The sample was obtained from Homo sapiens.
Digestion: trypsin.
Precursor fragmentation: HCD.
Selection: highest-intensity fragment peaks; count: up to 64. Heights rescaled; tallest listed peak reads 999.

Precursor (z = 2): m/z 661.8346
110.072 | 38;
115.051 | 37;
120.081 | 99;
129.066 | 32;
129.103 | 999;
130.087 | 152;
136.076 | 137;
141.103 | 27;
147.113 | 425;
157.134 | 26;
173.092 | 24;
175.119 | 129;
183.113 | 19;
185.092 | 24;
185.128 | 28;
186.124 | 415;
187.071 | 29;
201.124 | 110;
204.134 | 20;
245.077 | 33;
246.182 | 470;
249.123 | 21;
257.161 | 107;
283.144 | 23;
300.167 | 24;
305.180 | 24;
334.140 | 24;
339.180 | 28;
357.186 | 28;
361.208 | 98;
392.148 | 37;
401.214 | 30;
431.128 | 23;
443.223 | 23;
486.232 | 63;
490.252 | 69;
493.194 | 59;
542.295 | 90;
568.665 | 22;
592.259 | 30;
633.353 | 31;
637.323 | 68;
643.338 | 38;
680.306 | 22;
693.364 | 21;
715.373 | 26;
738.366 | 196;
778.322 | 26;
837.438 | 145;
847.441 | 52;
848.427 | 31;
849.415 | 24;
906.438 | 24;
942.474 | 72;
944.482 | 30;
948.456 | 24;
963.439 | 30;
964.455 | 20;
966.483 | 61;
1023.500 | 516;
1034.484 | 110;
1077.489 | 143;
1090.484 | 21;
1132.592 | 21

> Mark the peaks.
147.113 = y1+ +K | 246.182 = y2+ +V | 361.208 = y3+ +D | 490.252 = y4+ +E | 637.323 = y5+ +F | 738.366 = y6+ +T | 837.438 = y7+ +V | 966.483 = y8+ +E | 1023.500 = y9+ +G | 115.051 = b1+ +(carb)-A | 300.167 = b3+ +GK | 357.186 = b4+ +G | 486.232 = b5+ +E | 1077.489 = b10+ | 129.103 = y1-H2O+ | 130.087 = y1-NH3+ | 283.144 = b3-NH3+ | 339.180 = b4-H2O+ | 183.113 = int VT-H2O | 186.124 = int GK | 187.071 = int GE | 201.124 = int VT | 245.077 = int ED | 249.123 = int TF | 392.148 = int FED | 493.194 = int TFED | 120.081 = immonium F

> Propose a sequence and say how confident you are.
(carb)-AGKGEVTFEDVK
Confidence: 0.99
Alternatives: n/a

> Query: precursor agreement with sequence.
By calculation the m/z is 661.8330, which means an error of +2.5 ppm.

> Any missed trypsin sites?
Yes: after K3 (1 in all).

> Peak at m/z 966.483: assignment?
m/z 966.483 represents y8+, namely the last 8 residues (EVTFEDVK), charge 1+.